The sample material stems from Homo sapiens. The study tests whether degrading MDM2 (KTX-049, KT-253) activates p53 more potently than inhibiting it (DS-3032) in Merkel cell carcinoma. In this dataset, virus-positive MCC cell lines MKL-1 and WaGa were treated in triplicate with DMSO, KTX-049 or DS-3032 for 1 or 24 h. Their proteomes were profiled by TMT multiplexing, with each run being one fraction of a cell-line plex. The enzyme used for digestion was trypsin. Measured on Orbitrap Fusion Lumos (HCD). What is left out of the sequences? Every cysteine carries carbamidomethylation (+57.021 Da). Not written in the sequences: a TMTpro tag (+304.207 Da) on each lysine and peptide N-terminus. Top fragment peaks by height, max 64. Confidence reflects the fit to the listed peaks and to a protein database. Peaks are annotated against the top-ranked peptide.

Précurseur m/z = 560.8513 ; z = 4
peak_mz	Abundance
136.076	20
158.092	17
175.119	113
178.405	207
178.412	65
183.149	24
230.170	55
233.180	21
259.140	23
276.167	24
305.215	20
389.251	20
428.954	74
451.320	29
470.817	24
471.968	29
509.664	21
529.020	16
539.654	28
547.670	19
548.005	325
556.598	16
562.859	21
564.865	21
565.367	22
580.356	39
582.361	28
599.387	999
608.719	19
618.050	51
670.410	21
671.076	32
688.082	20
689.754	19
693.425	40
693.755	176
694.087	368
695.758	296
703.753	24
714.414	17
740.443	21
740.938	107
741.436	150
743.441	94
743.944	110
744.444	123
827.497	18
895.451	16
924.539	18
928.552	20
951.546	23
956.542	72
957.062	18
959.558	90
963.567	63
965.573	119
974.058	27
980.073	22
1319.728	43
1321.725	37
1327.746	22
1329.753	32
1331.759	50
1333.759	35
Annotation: 175.119 is y1, 276.167 is y2, 389.251 is y3, 599.387 is y5, 714.414 is y6, 827.497 is y7, 956.542 is y8, 428.954 is b3³⁺, 471.968 is b4³⁺, 509.664 is b5³⁺, 548.005 is b6³⁺, 580.356 is b7³⁺, 618.050 is b8³⁺, 158.092 is y1-NH3, 259.140 is y2-NH3, 582.361 is y5-NH3, 556.598 is parent-NH3⁴⁺, 305.215 is whole tag
Call: KKDELDPLLTR
Confidence in the match: 0.99
Modified residues: only the fixed ones
Molecular formula: C82[13C]21H177N19[15N]6O28
Theoretical neutral mass: 2239.3722 Da
Mass error: +1.8 ppm
Explained intensity: 40%
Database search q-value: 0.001
Protein: Pre-mRNA-splicing factor CWC22 homolog (CWC22, Q9HCG8)
Location: 118-128
Organism: Homo sapiens
Precursor neutral mass: 2239.376 Da